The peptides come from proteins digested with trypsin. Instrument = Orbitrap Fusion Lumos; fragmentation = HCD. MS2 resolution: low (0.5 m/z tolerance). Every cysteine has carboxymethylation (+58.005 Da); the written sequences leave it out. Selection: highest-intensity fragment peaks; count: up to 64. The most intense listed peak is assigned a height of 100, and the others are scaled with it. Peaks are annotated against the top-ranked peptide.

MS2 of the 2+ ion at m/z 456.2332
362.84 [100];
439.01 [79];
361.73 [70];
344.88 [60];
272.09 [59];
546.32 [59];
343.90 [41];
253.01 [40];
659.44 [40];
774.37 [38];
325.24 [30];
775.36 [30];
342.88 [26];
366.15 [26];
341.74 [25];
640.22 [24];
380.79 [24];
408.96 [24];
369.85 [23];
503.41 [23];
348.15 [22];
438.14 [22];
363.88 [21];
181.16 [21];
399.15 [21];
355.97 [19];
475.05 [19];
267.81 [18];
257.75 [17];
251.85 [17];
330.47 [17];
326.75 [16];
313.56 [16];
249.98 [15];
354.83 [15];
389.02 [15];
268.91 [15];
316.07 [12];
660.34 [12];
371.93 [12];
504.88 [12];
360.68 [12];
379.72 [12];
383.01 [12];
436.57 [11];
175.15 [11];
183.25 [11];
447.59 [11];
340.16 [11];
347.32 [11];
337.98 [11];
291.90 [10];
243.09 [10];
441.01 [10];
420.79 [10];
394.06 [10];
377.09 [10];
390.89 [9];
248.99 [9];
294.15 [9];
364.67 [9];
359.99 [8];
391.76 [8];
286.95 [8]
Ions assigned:
m/z 175.15: y1 +R
m/z 272.09: y2 +P
m/z 546.32: y4 +HH
m/z 659.44: y5 +I
m/z 774.37: y6 +D
m/z 253.01: b2 +HD
m/z 366.15: b3 +I
m/z 640.22: b5 +HH
m/z 348.15: b3-18
m/z 660.34: y5 isotope
Matches: {"HDIHHPR": 0.99}
Modifications: none
Chemical formula: C39H58N16O10
Calculated mass: 910.4522 Da
Share of listed intensity explained: 23%
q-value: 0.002
Measured neutral mass: 910.452 Da
Stretches of unproven order: none